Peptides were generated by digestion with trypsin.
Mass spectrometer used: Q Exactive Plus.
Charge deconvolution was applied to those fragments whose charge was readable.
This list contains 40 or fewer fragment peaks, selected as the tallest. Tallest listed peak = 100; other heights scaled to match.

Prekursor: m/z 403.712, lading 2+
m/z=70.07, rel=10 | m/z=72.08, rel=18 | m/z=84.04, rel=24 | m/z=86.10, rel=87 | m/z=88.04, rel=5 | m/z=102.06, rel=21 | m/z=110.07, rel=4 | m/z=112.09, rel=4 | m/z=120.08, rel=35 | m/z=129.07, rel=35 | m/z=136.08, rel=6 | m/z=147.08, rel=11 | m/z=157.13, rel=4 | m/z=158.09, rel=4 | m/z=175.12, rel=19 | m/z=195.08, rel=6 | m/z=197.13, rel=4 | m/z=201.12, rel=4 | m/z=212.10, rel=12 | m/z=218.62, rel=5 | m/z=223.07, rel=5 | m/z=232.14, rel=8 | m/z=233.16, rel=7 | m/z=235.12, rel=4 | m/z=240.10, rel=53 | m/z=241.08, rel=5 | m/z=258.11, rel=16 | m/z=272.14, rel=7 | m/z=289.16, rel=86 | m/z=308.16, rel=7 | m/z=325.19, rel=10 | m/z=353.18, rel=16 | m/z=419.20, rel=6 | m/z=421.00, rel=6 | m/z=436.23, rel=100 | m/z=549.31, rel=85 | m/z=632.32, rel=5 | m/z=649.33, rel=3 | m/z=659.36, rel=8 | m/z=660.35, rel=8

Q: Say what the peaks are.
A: E-H2O immonium at 84.04; L/I immonium at 86.10; a1 at 102.06; R-NH3 immonium at 112.09; F immonium at 120.08; y1-NH3 at 158.09; y1 at 175.12; y4²⁺ at 218.62; y2 at 232.14; b2-H2O at 240.10; b2-NH3 at 241.08; b2 at 258.11; y3-NH3 at 272.14; y3 at 289.16; b3-H2O at 353.18; y4-NH3 at 419.20; y4 at 436.23; y5 at 549.31; y6-NH3 at 660.35

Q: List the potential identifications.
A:
1) EQLFGGR | 98%

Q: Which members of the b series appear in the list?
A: b2.

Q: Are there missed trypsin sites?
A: The peptide contains none.

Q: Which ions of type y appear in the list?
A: y1, y2, y3, y4 and y5.

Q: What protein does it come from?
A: Type IV pilus inner membrane component PilM (pilM, G3XD28), residues 220 to 226.